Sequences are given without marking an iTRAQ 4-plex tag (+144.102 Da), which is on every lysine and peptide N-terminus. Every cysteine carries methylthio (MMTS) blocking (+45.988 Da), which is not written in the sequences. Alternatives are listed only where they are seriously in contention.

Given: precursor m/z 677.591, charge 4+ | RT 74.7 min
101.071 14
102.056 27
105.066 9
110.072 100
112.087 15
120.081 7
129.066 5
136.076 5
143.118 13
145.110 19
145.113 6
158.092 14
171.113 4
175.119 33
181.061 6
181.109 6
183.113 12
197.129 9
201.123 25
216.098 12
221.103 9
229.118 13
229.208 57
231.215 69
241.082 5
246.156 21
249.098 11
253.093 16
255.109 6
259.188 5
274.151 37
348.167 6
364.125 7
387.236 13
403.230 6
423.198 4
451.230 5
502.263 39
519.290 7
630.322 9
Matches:
- EIDQEAAVEVSQLRDPQHDLDR (good)
Mods: only the fixed ones
Matched intensity: 51%
Bond coverage: 6 of 21
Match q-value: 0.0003
Protein's organism: Mus musculus
Neutral mass: 2706.335 Da
Residues whose order the peaks leave open: E5-D19, L20-D21
Fragment assignments: 101.071 imm. Q, 102.056 imm. E, 110.072 imm. H, 112.087 imm. R-17, 145.110 intact tag, 158.092 y1-17, 175.119 y1, 246.156 a1, 274.151 b1, 387.236 b2, 403.230 y3, 502.263 b3, 630.322 b4

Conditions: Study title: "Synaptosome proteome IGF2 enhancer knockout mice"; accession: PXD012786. Sample organism: Mus musculus. An enhancer in the IGF2 locus found hypomethylated in neurons of people with major psychosis was deleted in mice to test its role in dopamine function. Striatal synaptosomes from wild-type and Igf2 enhancer knockout mice (two pools of three mice per genotype) were compared by iTRAQ 4-plex quantitative proteomics. Sample details: strain: 129S1 background; material: striatal synaptosomes; itraq channels: wild type and Igf2 enhancer knockout striatum pools. Proteolysis was carried out with trypsin. Analysis was carried out on Q Exactive.